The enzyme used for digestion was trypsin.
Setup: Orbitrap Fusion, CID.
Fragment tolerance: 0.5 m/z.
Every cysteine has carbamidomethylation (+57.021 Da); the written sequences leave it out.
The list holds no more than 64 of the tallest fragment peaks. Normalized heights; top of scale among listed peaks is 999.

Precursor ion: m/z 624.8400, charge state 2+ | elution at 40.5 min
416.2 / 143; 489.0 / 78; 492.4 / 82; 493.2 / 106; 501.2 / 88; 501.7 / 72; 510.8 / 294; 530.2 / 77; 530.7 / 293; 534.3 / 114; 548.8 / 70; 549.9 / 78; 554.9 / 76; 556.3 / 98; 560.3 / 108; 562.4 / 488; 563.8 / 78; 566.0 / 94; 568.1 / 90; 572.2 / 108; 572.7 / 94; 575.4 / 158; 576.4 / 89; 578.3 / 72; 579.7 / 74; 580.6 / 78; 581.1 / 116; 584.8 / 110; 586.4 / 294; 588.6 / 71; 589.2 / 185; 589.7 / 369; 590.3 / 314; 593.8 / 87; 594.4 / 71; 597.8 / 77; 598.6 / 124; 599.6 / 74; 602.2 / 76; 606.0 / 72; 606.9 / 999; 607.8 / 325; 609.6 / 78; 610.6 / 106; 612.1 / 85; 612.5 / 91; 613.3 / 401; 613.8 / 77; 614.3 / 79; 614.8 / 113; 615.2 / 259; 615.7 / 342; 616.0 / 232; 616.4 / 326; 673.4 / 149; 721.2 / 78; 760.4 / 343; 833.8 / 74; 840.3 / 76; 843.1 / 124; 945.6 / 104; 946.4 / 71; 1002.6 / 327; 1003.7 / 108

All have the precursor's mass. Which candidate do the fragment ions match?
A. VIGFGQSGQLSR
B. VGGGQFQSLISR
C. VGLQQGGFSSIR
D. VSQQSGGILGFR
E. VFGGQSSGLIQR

VFGGQSSGLIQR, listed as E.

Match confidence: very high, 99%
Labelled peaks:
416.2	y3+
575.4	y11++
586.4	y5+
615.7	precursor-H2O++
673.4	y6+
760.4	y7+
945.6	y9+
1002.6	y10+
1003.7	y10+ M+1